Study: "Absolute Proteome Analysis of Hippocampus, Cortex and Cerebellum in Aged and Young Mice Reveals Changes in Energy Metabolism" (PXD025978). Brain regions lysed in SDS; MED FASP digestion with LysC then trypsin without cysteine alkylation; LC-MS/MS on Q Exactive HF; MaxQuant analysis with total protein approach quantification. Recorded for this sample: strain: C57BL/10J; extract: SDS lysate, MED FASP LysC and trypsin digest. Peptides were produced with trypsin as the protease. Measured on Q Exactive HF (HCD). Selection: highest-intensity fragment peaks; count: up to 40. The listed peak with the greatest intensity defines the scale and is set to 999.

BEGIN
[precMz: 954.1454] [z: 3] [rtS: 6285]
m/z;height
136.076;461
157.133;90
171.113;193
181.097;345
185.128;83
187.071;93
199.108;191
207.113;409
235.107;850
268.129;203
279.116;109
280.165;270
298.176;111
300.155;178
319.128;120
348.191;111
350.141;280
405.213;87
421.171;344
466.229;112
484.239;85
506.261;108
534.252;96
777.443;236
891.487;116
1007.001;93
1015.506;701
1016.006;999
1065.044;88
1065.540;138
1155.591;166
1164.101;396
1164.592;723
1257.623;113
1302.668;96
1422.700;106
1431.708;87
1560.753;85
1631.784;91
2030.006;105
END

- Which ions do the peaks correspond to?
  m/z 136.076: imm Y
m/z 157.133: int(AI-CO)
m/z 171.113: int(IG)
m/z 181.097: int(PT-H2O)
m/z 185.128: int(AI)
m/z 187.071: int(GE)
m/z 199.108: int(PT)
m/z 207.113: a(2)
m/z 235.107: b(2)
m/z 279.116: int(FM)
m/z 280.165: int(PTV-H2O)
m/z 298.176: int(PTV)
m/z 300.155: int(IGE)
m/z 348.191: b(3)
m/z 405.213: b(4)
m/z 506.261: a(5)
m/z 534.252: b(5)
m/z 777.443: y(6)
m/z 891.487: y(7)
m/z 1007.001: y(17)-NH3^2+
m/z 1015.506: b(10)
m/z 1065.044: y(18)^2+
m/z 1065.540: y(18)^2+ M+1
m/z 1155.591: y(9)
m/z 1164.101: y(20)^2+
m/z 1302.668: y(10)
m/z 1431.708: y(11)
m/z 1560.753: y(12)
m/z 1631.784: y(13)
m/z 2030.006: y(17)

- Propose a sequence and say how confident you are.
  YAIGEPTVPSTLAEEFTYNPFMRVK [0.99]

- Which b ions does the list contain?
  b2, b3, b4, b5 and b10.

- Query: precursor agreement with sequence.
  Error -0.3 ppm vs. calculated m/z 954.1457.

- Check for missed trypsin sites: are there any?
  1 missed, following R23.

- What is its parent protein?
  Hydroxyacylglutathione hydrolase, mitochondrial (Hagh, Q99KB8), residues 253 to 277.